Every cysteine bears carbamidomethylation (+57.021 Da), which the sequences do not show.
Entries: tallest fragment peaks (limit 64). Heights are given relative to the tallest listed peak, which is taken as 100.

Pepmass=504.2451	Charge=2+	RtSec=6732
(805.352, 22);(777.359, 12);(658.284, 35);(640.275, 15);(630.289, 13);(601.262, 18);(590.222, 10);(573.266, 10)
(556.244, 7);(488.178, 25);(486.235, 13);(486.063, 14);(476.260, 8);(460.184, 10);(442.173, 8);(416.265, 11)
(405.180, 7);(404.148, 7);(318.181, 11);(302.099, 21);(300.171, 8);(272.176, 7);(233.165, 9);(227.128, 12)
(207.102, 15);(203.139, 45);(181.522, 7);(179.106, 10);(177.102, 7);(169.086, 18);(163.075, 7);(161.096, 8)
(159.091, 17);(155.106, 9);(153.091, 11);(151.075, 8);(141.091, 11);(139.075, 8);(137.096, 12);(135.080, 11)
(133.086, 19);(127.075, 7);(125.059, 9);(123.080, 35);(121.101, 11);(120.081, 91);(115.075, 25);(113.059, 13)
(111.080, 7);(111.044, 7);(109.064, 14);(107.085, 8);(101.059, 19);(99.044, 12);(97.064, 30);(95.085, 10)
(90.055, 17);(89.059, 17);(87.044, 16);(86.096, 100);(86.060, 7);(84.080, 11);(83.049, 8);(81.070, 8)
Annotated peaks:
- y1 +A, 90.055
- y2 +L, 203.139
- b3 +N[+0.9840]GE, 302.099
- b4 +W, 488.178
- b5 +L, 601.262
- b6 +G, 658.284
- b7 +F, 805.352
- b6-H2O, 640.275
- a4, 460.184
- a5, 573.266
- a6, 630.289
- a7, 777.359
- int. LGF, 318.181
- int. GEWL, 486.235
- immonium L/I, 86.096
- immonium F, 120.081
- immonium W, 159.091
Sequence: N[+0.9840]GEWLGFLA (98%)
PTMs: deamidation on N1 | Explained intensity: 47% | Cleavages seen: 6 of 8 | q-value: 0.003 | Species: Pisum sativum | Observed mass: 1006.476 Da | Residues the ladder does not order: N1-E3

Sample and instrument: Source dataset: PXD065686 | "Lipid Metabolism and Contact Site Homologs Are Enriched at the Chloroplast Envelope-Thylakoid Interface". Organism of origin: Lathyrus oleraceus. Recorded for this sample: material: chloroplast membrane fraction; extract: sucrose gradient membrane fraction, in-gel tryptic digest. Digested with trypsin. Instrument | Orbitrap Eclipse.